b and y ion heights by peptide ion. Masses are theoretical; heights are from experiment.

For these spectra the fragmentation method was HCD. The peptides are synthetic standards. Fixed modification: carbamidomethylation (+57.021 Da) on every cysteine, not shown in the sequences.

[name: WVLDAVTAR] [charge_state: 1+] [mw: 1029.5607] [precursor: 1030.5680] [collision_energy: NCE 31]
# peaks
	175.119 25 <y1>
	246.156 4 <y2>
	286.155 10 <b2>
	347.204 3 <y3>
	446.272 3 <y4>
	514.266 6 <b4>
	517.309 100 <y5>
	585.303 9 <b5>
	632.336 4 <y6>
	684.372 4 <b6>
$$$$

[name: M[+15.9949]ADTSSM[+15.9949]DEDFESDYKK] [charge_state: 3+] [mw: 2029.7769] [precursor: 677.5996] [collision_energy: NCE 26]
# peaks
	147.113 11 <y1>
	219.080 33 <b2>
	275.208 3 <y2>
	334.107 15 <b3>
	435.154 8 <b4>
	438.271 9 <y3>
	458.724 18 <y7(2+)>
	516.238 12 <y8(2+)>
	522.186 2 <b5>
	553.298 3 <y4>
	580.759 8 <y9(2+)>
	638.272 9 <y10(2+)>
	640.330 21 <y5>
	711.790 8 <y11(2+)>
	755.306 32 <y12(2+)>
	769.373 21 <y6>
	798.822 38 <y13(2+)>
	849.346 48 <y14(2+)>
	871.281 8 <b8>
	906.859 100 <y15(2+)>
	916.441 20 <y7>
	942.378 38 <y16(2+)>
	1031.468 23 <y8>
	1115.350 7 <b10>
	1160.511 4 <y9>
	1275.538 9 <y10>
$$$$

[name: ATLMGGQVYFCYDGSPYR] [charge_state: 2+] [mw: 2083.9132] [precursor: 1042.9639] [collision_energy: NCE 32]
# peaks
	173.092 11 <b2>
	175.119 20 <y1>
	286.176 24 <b3>
	417.217 7 <b4>
	435.235 50 <y3>
	474.238 7 <b5>
	522.267 4 <y4>
	531.260 4 <b6>
	579.289 100 <y5>
	659.318 16 <b7>
	694.315 24 <y6>
	758.387 16 <b8>
	857.379 20 <y7>
	1017.409 67 <y8>
	1164.478 71 <y9>
	1327.541 96 <y10>
	1426.610 37 <y11>
	1668.711 20 <y14>
$$$$

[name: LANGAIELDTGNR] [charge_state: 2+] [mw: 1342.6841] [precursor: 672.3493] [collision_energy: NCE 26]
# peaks
	175.119 1 <y1>
	185.128 15 <b2>
	289.162 1 <y2>
	299.171 8 <b3>
	346.183 6 <y3>
	356.193 18 <b4>
	427.230 21 <b5>
	447.231 19 <y4>
	459.238 2 <y8(2+)>
	540.314 8 <b6>
	562.258 25 <y5>
	580.289 13 <y11(2+)>
	615.807 5 <y12(2+)>
	669.357 5 <b7>
	675.342 35 <y6>
	804.385 100 <y7>
	897.468 1 <b9>
	917.469 88 <y8>
	988.506 20 <y9>
	1045.527 27 <y10>
	1159.570 22 <y11>
	1230.607 5 <y12>
$$$$